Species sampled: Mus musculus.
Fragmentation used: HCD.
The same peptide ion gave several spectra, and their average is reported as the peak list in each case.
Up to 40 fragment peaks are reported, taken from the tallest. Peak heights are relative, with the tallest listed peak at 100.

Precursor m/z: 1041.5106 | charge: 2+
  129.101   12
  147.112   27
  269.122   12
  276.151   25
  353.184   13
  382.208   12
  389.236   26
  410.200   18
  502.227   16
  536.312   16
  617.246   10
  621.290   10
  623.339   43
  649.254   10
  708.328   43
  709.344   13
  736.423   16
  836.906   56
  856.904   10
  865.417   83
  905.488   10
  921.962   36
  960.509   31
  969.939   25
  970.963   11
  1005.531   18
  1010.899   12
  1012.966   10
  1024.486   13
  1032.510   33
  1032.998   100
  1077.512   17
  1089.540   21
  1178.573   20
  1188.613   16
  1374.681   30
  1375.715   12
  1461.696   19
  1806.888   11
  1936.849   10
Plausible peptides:
  Q[-17.0265]QLGPNSGEVESHLSFLEK (secure)
Modified residues: cyclisation to pyroglutamate on Q1; Formula: C91H140N24O32; Monoisotopic mass: 2081.0065 Da; Intensity explained: 78%; From protein: Apolipoprotein A-IV (Apoa4, P06728); Location: 327-345
What each peak is:
- y1-18, 129.101
- y1, 147.112
- int(GPN), 269.122
- y2, 276.151
- b3, 353.184
- a4, 382.208
- y3, 389.236
- b4, 410.200
- y4, 536.312
- b6, 621.290
- y5, 623.339
- b7, 708.328
- y6, 736.423
- y15^2+, 836.906
- y16-17^2+, 856.904
- y16^2+, 865.417
- y17^2+, 921.962
- y8, 960.509
- prec-18^2+, 1032.510
- prec-17^2+, 1032.998
- y9, 1089.540
- y10, 1188.613
- y12, 1374.681
- y13, 1461.696
- b17, 1806.888